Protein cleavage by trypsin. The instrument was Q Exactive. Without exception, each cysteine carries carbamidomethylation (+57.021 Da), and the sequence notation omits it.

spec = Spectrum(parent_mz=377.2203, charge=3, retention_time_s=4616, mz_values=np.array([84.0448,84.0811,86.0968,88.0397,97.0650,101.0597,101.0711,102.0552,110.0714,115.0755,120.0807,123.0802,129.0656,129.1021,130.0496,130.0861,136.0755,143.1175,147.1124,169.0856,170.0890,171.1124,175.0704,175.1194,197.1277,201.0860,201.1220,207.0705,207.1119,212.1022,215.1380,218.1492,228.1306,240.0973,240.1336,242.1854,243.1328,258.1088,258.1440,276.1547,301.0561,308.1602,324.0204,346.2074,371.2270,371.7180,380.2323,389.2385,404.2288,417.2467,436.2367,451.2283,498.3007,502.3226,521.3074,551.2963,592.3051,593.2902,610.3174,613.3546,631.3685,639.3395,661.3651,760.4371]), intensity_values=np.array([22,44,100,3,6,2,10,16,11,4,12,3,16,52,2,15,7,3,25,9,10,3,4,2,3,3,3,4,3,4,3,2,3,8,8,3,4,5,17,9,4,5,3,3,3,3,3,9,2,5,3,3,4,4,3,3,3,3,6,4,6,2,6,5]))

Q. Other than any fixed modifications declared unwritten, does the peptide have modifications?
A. No, nothing to report.

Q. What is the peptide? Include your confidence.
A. EQIKELIEK
Conf.: 99%

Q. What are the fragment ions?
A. 84.0448 imm. E-H2O; 84.0811 imm. K-NH3; 86.0968 imm. L/I; 101.0711 imm. Q; 102.0552 a1; 129.1021 y1-H2O; 130.0861 y1-NH3; 147.1124 y1; 215.1380 int EL-CO; 240.0973 b2-H2O; 242.1854 int IK; 243.1328 int EL; 258.1088 b2; 258.1440 y2-H2O; 276.1547 y2; 371.2270 y3-H2O; 371.7180 y6-NH3 2+; 380.2323 y6 2+; 389.2385 y3; 502.3226 y4; 610.3174 b5-H2O; 613.3546 y5-H2O; 631.3685 y5

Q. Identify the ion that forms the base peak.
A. The ion observed at m/z 86.0968 is imm. L/I. It represents the immonium ion of leucine or isoleucine.

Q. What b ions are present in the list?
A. b2.

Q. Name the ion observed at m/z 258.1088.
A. What appears at m/z 258.1088 is b2, namely the first 2 residues (EQ), charge 1+.

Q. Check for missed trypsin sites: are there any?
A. 1, namely after K4.